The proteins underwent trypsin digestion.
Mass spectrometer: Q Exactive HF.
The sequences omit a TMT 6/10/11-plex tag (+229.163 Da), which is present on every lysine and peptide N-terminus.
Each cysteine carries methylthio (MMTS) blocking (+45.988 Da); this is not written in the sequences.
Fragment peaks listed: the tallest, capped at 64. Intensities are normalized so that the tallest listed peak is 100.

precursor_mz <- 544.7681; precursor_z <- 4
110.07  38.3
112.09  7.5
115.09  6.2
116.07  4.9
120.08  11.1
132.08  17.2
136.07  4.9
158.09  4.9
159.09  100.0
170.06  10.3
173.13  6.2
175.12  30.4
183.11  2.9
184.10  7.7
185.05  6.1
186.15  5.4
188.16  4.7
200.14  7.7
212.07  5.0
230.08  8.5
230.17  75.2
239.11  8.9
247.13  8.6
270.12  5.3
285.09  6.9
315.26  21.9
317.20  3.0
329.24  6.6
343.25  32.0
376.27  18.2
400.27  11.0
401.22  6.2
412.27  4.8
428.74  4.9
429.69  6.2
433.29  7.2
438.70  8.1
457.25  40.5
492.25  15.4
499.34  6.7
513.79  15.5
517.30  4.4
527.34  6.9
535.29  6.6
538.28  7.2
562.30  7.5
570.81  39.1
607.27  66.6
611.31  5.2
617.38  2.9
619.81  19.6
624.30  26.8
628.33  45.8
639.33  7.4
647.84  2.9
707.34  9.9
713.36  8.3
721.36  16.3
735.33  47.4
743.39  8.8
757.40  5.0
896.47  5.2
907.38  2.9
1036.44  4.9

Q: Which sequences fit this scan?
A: ICDQWDNLGSLTHSRR, 0.99

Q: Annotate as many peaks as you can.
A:
110.07 imm H
112.09 imm R-NH3
158.09 y1-NH3
159.09 imm W
175.12 y1
230.08 int DN
230.17 tag ion
239.11 int TH
315.26 a1
343.25 b1
401.22 y3-NH3
428.74 y7²⁺
457.25 y8²⁺
492.25 b2
513.79 y9²⁺
538.28 y4-NH3
562.30 y10-NH3²⁺
570.81 y10²⁺
607.27 b3
619.81 y11-NH3²⁺
628.33 y11²⁺
639.33 y5-NH3
707.34 a4
721.36 y12²⁺
735.33 b4
896.47 y8-NH3
1036.44 b6

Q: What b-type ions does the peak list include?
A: b1, b2, b3, b4 and b6.

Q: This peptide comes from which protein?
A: Alpha-actinin-4 (Actn4, P57780, Mus musculus), residues 499 to 514 (not unique: other genes encoding it, 4).